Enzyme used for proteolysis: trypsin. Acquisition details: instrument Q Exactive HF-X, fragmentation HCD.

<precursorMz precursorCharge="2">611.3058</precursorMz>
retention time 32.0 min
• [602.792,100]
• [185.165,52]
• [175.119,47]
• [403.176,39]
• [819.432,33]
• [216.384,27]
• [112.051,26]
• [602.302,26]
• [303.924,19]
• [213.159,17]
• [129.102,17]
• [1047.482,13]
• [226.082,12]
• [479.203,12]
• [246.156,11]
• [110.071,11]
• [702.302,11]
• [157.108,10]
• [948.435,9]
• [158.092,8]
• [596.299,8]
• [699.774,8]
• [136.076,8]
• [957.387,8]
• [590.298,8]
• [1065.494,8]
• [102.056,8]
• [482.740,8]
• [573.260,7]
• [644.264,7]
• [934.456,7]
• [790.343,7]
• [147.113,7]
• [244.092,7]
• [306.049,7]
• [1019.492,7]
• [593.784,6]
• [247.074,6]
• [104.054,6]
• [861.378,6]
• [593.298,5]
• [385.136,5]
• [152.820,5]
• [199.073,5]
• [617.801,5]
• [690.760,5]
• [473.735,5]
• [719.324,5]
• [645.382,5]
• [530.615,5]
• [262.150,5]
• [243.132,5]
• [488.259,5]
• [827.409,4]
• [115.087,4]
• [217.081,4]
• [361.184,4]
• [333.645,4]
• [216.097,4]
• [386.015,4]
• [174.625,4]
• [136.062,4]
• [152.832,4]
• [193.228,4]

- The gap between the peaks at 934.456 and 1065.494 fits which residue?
  Difference 131.038, in line with methionine (M) (residue mass 131.040).

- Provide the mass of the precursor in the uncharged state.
  In daltons, 1220.597, from (m/z − 1.00728) × 2.

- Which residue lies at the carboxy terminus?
  That is arginine (R).

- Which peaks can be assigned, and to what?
  175.119,y1 +R
819.432,y9
934.456,y10 +D
1065.494,y11 +M
403.176,b3 +RMD
719.324,b7
790.343,b8 +A
861.378,b9 +A
948.435,b10 +S
1047.482,b11 +V
157.108,y1-H2O
158.092,y1-NH3
1019.492,a11
602.302,precursor-H2O++
602.792,precursor-NH3++
247.074,int. MD
104.054,immonium M

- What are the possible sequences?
  RMDASASAASVR - confident

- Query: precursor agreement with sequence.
  Calc. m/z 611.3039, error +3.2 ppm.

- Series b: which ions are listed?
  b3, b7, b8, b9, b10 and b11.

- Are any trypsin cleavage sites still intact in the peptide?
  No cut occurred after R1, so the count is 1.

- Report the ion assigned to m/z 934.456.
  m/z 934.456, ion y10, the last 10 residues (DASASAASVR), charge 1+.